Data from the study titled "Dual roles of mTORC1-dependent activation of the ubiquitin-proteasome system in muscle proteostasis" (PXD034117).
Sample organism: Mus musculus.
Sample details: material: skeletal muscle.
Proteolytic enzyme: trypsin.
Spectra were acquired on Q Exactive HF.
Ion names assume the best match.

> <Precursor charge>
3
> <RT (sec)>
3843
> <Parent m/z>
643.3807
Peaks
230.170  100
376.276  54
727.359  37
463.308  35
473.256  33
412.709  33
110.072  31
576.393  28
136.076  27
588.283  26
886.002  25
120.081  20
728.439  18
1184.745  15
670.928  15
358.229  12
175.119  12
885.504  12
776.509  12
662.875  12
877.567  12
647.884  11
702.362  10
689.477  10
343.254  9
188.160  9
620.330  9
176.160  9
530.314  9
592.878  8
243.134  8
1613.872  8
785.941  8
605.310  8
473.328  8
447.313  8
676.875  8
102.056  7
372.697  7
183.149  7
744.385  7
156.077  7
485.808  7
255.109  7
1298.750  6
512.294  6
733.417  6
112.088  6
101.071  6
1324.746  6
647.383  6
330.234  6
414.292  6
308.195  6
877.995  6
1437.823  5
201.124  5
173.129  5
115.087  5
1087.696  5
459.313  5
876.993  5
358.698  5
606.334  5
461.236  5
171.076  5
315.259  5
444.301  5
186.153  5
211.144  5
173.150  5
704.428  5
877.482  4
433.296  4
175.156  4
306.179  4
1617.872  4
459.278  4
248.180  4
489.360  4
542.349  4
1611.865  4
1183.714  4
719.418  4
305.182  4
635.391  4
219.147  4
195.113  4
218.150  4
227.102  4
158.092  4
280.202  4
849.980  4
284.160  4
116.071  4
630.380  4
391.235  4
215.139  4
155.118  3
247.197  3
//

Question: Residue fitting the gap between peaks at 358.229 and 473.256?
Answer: The residue matching the gap of 115.027 is aspartate (D), residue mass 115.027.

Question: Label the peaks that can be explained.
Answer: imm(Q) 101.07 | imm(R-17) 112.09 | internal SL-28 173.13 | internal PL-28 183.15 | internal PP 195.11 | internal SL 201.12 | internal PL 211.14 | internal LT 215.14 | cleaved tag 230.17 | internal PPL 308.20 | a1 330.23 | b1 358.23 | b4(2+) 372.70 | y1 376.28 | b5-17(2+) 412.71 | b6-17(2+) 461.24 | y2 463.31 | b2 473.26 | y3 576.39 | b3 588.28 | y9(2+) 592.88 | b9(2+) 620.33 | y10(2+) 670.93 | b10(2+) 676.88 | y4 689.48 | b4-17 727.36 | y11(2+) 728.44 | b11(2+) 733.42 | b4 744.39 | y5 776.51 | y8 1087.70 | y9 1184.75

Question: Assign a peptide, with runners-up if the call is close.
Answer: (+229.16)-QDDRPPLTSLLSK(+229.16) (confidence 99%)